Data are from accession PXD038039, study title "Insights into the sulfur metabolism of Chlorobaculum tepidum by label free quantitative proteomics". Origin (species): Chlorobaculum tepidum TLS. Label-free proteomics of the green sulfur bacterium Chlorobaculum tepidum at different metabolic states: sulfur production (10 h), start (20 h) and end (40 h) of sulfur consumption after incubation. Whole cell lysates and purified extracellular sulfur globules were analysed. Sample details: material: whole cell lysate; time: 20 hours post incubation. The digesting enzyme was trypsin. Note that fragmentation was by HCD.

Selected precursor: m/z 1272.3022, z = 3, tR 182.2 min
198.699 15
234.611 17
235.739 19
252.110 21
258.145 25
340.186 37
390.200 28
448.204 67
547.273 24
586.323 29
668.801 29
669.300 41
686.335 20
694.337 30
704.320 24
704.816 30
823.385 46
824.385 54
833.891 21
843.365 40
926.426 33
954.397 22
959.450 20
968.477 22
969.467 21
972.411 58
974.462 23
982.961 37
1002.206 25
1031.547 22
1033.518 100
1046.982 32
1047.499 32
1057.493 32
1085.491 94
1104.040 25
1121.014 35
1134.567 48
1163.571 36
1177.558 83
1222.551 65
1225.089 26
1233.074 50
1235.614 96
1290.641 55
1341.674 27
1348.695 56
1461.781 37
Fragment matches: 1033.52 -> y(9), 1235.61 -> y(11), 1085.49 -> b(9), 1177.56 -> b(20) 2+, 448.20 -> y(4), 1222.55 -> b(10), 972.41 -> b(8), 1348.70 -> y(12), 1290.64 -> b(22) 2+, 824.39 -> b(14)-H2O 2+, 1134.57 -> y(10), 823.39 -> y(7), 669.30 -> b(11) 2+, 843.37 -> b(7), 1461.78 -> y(13), 982.96 -> b(17) 2+, 340.19 -> internal-PLE, 1121.01 -> b(19) 2+, 926.43 -> b(16) 2+, 1057.49 -> a(9), 694.34 -> y(6), 704.82 -> b(12) 2+, 586.32 -> internal-PLEFV, 390.20 -> internal-IEF, 1225.09 -> b(21)-H2O 2+, 258.15 -> y(2)-H2O, 547.27 -> y(5), 954.40 -> b(8)-H2O
Rank 1: EMPAREEEIHN[+0.9840]AKEEGIEFLLLTTPLEFVGDEK
Confidence in the match: tentative, 55%
Alternatives: n/a